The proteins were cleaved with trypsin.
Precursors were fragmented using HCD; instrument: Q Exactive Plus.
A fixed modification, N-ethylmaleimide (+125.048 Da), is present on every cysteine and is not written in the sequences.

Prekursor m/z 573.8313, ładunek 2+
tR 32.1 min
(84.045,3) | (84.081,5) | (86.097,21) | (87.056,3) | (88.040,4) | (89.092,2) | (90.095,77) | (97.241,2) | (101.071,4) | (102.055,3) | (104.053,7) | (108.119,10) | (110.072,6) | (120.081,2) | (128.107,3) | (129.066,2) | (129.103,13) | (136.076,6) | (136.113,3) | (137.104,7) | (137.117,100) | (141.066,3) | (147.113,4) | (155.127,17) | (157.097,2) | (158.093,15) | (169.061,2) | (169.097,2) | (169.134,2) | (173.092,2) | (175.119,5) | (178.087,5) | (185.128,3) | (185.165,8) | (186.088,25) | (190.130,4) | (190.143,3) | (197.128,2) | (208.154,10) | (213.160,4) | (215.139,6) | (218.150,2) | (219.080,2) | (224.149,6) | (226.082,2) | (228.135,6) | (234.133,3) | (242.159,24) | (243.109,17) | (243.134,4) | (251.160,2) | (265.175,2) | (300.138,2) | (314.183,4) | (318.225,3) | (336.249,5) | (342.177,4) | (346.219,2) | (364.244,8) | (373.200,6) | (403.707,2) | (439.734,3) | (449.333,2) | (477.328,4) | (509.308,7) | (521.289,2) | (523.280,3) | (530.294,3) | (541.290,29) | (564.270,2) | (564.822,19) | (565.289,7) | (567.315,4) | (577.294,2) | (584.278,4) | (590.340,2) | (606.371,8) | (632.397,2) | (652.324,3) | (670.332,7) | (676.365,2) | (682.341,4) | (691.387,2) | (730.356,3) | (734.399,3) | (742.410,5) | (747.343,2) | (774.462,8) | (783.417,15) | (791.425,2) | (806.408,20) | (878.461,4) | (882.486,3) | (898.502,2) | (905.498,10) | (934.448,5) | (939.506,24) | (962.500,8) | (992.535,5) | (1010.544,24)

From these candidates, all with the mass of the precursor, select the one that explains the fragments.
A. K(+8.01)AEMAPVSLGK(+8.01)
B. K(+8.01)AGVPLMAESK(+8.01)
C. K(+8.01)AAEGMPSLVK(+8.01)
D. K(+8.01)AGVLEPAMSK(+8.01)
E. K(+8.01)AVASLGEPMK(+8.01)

The answer is D.

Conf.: very high
Peak annotations: 84.05 [imm. E-H2O], 86.10 [imm. L/I], 102.06 [imm. E], 104.05 [imm. M], 137.12 [y1-H2O], 155.13 [y1], 190.14 [b2-H2O], 208.15 [b2], 224.15 [y2-H2O], 228.14 [internal AGV], 242.16 [y2], 265.18 [b3], 300.14 [internal PAM], 336.25 [a4], 364.24 [b4], 373.20 [y3], 449.33 [a5], 477.33 [b5], 523.28 [y5-H2O], 541.29 [y5], 564.82 [precursor-H2O²⁺], 606.37 [b6], 652.32 [y6-H2O], 670.33 [y6], 774.46 [b8], 783.42 [y7], 882.49 [y8], 905.50 [b9], 939.51 [y9], 992.54 [b10], 1010.54 [y10]